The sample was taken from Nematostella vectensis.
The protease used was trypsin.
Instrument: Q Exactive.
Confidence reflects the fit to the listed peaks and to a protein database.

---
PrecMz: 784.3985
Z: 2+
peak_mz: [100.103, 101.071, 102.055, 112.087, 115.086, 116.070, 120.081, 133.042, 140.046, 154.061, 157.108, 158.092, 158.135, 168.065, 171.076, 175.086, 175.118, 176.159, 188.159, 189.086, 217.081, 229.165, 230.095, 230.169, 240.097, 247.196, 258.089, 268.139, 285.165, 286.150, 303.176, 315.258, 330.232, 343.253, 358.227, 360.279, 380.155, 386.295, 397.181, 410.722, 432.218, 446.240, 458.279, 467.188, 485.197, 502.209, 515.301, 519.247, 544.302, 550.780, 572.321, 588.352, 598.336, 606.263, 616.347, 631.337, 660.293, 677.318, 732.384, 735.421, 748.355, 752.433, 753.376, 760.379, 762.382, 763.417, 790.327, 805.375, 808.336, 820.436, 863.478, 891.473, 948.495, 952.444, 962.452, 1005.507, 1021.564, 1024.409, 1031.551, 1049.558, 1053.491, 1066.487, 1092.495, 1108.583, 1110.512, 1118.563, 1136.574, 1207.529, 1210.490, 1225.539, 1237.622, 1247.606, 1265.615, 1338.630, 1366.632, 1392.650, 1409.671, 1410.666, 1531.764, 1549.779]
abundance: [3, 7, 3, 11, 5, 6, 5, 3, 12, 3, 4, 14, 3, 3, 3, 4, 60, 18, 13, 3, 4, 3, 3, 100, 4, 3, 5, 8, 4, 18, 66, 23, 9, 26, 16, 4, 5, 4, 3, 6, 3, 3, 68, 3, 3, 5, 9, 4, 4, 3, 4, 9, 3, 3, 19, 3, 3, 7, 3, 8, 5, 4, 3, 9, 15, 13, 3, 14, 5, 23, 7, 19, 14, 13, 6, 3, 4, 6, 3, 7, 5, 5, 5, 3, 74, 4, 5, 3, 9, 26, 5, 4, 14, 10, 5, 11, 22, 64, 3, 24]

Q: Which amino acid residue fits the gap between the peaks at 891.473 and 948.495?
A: The match is glycine (G): gap 57.022, residue mass 57.021.

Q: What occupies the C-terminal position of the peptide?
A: Arginine, i.e. R.

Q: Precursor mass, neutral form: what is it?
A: Result 1566.782 Da; calc: (m/z − 1.00728) × 2.

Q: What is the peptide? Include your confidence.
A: (tmt)-LDGTFGAGTSEQR
Posterior probability: 0.99

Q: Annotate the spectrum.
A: y1 175.118; y2 303.176; y3 432.218; y4 519.247; y6 677.318; y7 748.355; y8 805.375; y9 952.444; y10 1053.491; y11 1110.512; y12 1225.539; b1 343.253; b2 458.279; b3 515.301; b4 616.347; b5 763.417; b6 820.436; b7 891.473; b8 948.495; b10 1136.574; b11 1265.615; y1-H2O 157.108; y1-NH3 158.092; y2-H2O 285.165; y2-NH3 286.150; y6-NH3 660.293; y11-H2O 1092.495; y12-H2O 1207.529; b4-H2O 598.336; b10-H2O 1118.563; b11-H2O 1247.606; a1 315.258; a4 588.352; a5 735.421; a7 863.478; a10 1108.583; a11 1237.622; internal TS-H2O 171.076; internal TS 189.086; internal SE 217.081; immonium Q 101.071; immonium E 102.055; immonium R-NH3 112.087; immonium F 120.081; cleaved tag 230.169